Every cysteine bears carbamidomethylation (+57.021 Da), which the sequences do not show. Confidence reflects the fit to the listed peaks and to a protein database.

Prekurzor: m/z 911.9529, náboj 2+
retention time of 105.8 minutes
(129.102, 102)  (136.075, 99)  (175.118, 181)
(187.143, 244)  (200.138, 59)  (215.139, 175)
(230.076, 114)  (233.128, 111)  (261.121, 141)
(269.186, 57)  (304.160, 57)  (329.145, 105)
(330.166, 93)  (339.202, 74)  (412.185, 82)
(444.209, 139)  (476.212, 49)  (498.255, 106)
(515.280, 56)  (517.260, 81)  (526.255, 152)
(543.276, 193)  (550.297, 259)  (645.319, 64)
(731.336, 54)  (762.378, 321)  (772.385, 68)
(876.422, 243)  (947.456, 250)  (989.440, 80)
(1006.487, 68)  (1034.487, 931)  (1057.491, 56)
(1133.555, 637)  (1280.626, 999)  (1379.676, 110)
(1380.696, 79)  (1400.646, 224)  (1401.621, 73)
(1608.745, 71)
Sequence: TIDNVFVSANPDFVER
Certainty: very high
Modified residues: none
Calculated mass: 1821.8897 Da
Error: +0.8 ppm
Backbone bonds with an ion: 12 of 15
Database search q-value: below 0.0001
Source protein: Lipoprotein (BATR1942_02175, A0ABN3Z653)
Protein positions: 146-161
Protein's organism: Bacillus atrophaeus
Order taken from the database: T1-I2, P11-D12, F13-V14
Peak annotations:
y1 +R 175.118
y2 +E 304.160
y4 +FV 550.297
y6 +PD 762.378
y7 +N 876.422
y8 +A 947.456
y9 +S 1034.487
y10 +V 1133.555
y11 +F 1280.626
b2 +TI 215.139
b3 +D 330.166
b4 +N 444.209
b5 +V 543.276
b5-NH3 526.255
b7-NH3 772.385
a2 187.143
a5 515.280
internal DN 230.076
internal DNV 329.145
internal DNVF 476.212

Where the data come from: organism=Bacillus atrophaeus ATCC 9372. The sample: strain: ATCC 9372; material: spores; extract: SDS-PAGE single band, trypsin digest. Protease: trypsin. The mass spectrometer used for acquisition was Q Exactive HF.